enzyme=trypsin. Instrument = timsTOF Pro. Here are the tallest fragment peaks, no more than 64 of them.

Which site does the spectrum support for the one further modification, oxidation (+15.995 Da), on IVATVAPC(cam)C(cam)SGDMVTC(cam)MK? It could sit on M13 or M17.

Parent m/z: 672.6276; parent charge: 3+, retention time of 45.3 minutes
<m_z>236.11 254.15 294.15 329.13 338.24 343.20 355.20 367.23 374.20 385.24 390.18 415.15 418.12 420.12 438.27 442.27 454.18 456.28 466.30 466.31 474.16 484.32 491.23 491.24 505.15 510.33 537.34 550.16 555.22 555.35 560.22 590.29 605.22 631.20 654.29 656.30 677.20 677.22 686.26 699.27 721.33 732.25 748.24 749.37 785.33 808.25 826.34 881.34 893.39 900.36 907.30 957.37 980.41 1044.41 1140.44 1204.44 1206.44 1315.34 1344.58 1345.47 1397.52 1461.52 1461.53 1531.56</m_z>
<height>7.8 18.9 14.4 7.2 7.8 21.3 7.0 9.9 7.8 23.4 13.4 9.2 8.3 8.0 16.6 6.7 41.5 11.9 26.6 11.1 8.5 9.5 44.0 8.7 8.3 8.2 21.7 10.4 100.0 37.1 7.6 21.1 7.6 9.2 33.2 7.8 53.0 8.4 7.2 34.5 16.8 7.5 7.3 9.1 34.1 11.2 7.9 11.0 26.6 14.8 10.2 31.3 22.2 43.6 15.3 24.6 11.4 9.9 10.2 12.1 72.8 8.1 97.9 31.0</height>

So it is M17: IVATVAPC(cam)C(cam)SGDMVTC(cam)M(ox)K. Supporting ion data: y3 at 454.18, y4 at 555.22 and y5 at 654.29. Fit: M17, not M13.

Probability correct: 0.99
Peak assignments: 294.15 is y2, 454.18 is y3, 555.22 is y4, 654.29 is y5, 785.33 is y6, 900.36 is y7, 957.37 is y8, 1044.41 is y9, 1204.44 is y10, 1461.53 is y12, 385.24 is b4, 484.32 is b5, 555.35 is b6, 390.18 is y3-CH4SO, 491.23 is y4-CH4SO, 590.29 is y5-CH4SO, 721.33 is y6-CH4SO, 893.39 is y8-CH4SO, 980.41 is y9-CH4SO, 1140.44 is y10-CH4SO, 1397.52 is y12-CH4SO, 367.23 is b4-H2O, 466.30 is b5-H2O, 537.34 is b6-H2O, 1344.58 is b13-H2O, 343.20 is internal-ATVA, 418.12 is internal-PC(cam)C(cam), 420.12 is internal-C(cam)SGD, 505.15 is internal-PC(cam)C(cam)S, 677.20 is internal-PC(cam)C(cam)SGD